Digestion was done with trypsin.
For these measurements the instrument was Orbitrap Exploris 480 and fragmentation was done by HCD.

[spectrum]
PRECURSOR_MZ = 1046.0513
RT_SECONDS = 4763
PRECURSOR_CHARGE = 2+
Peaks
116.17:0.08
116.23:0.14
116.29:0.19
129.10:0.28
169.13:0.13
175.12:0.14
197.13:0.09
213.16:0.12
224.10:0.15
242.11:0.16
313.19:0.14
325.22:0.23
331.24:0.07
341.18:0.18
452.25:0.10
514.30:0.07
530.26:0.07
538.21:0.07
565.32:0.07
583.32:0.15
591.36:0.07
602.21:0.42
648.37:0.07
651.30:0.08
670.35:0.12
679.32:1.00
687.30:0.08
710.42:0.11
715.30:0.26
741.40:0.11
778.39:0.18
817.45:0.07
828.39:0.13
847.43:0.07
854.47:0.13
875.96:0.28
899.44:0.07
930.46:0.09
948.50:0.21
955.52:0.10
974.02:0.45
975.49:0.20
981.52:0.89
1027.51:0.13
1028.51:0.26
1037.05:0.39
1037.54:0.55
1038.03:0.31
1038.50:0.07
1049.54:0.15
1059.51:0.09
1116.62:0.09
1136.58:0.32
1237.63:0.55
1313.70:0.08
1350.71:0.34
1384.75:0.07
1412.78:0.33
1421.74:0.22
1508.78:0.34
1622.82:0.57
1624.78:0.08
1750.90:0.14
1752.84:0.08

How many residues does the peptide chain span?
Residues: 20.

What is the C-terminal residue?
It is arginine (R).

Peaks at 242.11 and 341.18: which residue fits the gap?
That is a gap of 99.07, so it matches valine (V) (residue mass 99.07).

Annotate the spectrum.
* 175.12 = y1
* 679.32 = y5
* 778.39 = y6
* 948.50 = y8
* 1049.54 = y9
* 1136.58 = y10
* 1237.63 = y11
* 1350.71 = y12
* 1421.74 = y13
* 1508.78 = y14
* 1622.82 = y15
* 875.96 = y16^2+
* 974.02 = y18^2+
* 242.11 = b3
* 341.18 = b4
* 583.32 = b6
* 670.35 = b7
* 854.47 = b9
* 955.52 = b10
* 1313.70 = b14
* 1412.78 = b15
* 224.10 = b3-H2O
* 452.25 = b5-NH3
* 313.19 = a4
* 1037.05 = parent-H2O^2+
* 1037.54 = parent-NH3^2+
* 169.13 = int(PV-CO)
* 197.13 = int(PV)
* 213.16 = int(LV)
* 325.22 = int(PVK)

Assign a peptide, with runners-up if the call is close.
GSPVKNSALTSTGLVPFMER
Match confidence: 99%
Other contenders: none in contention

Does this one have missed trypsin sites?
The sequence shows 1: after K5.

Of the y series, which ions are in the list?
y1, y5, y6, y8, y9, y10, y11, y12, y13, y14, y15, y16 and y18.

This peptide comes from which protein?
Vitamin B12-dependent ribonucleotide reductase (BT_2145, Q8A5U3, Bacteroides thetaiotaomicron), residues 100 to 119 (not unique: other genes encoding it, 9).

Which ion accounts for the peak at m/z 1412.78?
The ion observed at m/z 1412.78 is b15. It represents the first 15 residues (GSPVKNSALTSTGLV), charge 1+.